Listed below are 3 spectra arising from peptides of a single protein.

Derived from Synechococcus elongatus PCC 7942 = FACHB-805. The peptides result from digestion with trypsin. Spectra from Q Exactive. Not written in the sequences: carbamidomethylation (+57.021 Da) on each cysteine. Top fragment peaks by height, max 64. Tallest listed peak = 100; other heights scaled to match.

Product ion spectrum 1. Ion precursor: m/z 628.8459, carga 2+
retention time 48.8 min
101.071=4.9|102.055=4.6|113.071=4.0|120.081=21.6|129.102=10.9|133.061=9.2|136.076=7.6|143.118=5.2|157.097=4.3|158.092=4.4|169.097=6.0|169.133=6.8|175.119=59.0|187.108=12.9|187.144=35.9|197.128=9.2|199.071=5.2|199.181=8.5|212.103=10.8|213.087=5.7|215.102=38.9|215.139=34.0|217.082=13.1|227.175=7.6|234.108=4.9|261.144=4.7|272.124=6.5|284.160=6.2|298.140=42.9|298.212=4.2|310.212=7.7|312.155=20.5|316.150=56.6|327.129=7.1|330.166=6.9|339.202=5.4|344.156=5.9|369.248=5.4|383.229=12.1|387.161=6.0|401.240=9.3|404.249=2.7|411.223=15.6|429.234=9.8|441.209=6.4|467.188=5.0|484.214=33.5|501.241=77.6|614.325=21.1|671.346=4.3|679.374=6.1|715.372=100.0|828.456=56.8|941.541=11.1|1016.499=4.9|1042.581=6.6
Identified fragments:
175.12,y1
501.24,y4
614.33,y5
715.37,y6
828.46,y7
941.54,y8
1042.58,y9
215.10,b2
316.15,b3
429.23,b4
158.09,y1-NH3
387.16,y3-NH3
484.21,y4-NH3
298.14,b3-H2O
411.22,b4-H2O
187.11,a2
401.24,a4
187.14,internal TL-CO
197.13,internal TL-H2O
199.07,internal DT-H2O
199.18,internal LI-CO
212.10,internal PN
215.14,internal TL
217.08,internal DT
227.18,internal LI
312.16,internal DTL-H2O
327.13,internal PND
330.17,internal DTL
Peptide: VDTLITIPNDR [confident, 99%]

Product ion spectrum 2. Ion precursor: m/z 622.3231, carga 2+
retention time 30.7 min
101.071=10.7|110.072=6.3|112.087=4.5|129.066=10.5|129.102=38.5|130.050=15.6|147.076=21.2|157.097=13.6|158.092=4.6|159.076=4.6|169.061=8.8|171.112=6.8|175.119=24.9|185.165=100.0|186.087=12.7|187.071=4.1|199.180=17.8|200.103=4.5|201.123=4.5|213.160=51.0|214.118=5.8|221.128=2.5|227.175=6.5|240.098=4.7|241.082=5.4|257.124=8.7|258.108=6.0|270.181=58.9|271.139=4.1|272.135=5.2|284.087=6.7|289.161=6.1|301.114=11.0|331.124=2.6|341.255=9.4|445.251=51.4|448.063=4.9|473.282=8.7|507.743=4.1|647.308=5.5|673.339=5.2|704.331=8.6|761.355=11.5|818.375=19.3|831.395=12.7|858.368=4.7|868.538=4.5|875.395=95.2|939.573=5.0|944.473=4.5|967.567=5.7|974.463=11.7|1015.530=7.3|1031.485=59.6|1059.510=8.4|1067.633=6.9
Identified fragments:
175.12,y1
289.16,y2
445.25,y4
647.31,y6
704.33,y7
761.36,y8
818.38,y9
875.40,y10
974.46,y11
1031.49,y12
213.16,b2
270.18,b3
158.09,y1-NH3
272.14,y2-NH3
858.37,y10-NH3
185.17,a2
129.10,internal GV-CO
157.10,internal GV
171.11,internal IG
214.12,internal VN
271.14,internal GVN
112.09,Imm-R-NH3
Peptide: VIGVGGGGSN(deam)GVNR [confident, 98%]

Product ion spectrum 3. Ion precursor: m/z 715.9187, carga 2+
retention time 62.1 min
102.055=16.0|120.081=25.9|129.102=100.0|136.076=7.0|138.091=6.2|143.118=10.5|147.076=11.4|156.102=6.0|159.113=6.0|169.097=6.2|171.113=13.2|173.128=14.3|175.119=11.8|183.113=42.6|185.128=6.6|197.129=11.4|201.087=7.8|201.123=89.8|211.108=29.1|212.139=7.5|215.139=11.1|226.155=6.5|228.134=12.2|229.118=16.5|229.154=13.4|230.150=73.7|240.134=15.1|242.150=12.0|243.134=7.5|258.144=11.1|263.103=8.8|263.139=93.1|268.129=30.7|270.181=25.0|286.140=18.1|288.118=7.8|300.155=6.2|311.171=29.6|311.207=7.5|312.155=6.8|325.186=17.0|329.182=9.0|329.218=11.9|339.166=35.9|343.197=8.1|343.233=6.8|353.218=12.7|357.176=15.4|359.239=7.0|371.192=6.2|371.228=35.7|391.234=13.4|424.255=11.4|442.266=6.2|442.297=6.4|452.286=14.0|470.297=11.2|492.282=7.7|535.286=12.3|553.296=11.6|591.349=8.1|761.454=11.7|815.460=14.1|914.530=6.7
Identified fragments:
263.14,y2
391.23,y3
492.28,y4
591.35,y5
761.45,y7
229.12,b2
286.14,b3
357.18,b4
211.11,b2-H2O
268.13,b3-H2O
339.17,b4-H2O
553.30,b6-H2O
102.06,a1
201.12,a2
258.14,a3
329.18,a4
228.13,internal VGA
242.15,internal GAL
270.18,internal VGI
311.21,internal VTK-H2O
329.22,internal VTK
343.20,internal GALT
371.23,internal LTVG
120.08,Imm-F
Peptide: EVGALTVGIVTKPF [confident, 99%]

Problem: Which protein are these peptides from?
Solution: Cell division protein FtsZ (ftsZ, O85785).

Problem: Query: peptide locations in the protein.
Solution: VIGVGGGGSNGVNR (42-55), EVGALTVGIVTKPF (149-162), VDTLITIPNDR (184-194).

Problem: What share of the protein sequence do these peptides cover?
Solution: Coverage: 39 of 393 residues, 10%.